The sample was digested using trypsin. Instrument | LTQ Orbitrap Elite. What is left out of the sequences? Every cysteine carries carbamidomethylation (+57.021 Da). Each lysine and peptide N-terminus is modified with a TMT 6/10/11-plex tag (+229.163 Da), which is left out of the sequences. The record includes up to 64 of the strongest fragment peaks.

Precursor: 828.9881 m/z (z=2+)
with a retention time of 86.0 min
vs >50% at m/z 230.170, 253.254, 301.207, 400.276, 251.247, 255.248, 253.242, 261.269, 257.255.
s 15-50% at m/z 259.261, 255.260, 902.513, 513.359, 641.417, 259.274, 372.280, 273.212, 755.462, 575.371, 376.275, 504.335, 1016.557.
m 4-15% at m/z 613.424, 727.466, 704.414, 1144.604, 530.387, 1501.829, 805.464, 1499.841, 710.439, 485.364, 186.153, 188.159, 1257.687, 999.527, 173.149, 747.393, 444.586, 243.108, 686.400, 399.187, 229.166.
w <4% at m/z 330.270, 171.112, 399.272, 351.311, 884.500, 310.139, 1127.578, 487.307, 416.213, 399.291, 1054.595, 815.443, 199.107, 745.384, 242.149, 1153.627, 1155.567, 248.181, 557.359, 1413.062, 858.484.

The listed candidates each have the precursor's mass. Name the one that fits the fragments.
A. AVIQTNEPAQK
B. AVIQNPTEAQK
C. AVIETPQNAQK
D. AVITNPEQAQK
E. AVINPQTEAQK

Candidate B: AVIQNPTEAQK.

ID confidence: 0.99
Identified fragments:
376.275: y1
504.335: y2
575.371: y3
704.414: y4
805.464: y5
902.513: y6
1016.557: y7
1257.687: y9
301.207: b1
400.276: b2
513.359: b3
641.417: b4
755.462: b5
487.307: y2-NH3
557.359: y3-H2O
686.400: y4-H2O
884.500: y6-H2O
999.527: y7-NH3
1127.578: y8-NH3
273.212: a1
372.280: a2
485.364: a3
613.424: a4
727.466: a5
171.112: internal PT-CO
199.107: internal PT
242.149: internal IQ
243.108: internal QN
399.187: internal PTEA
230.170: cleaved tag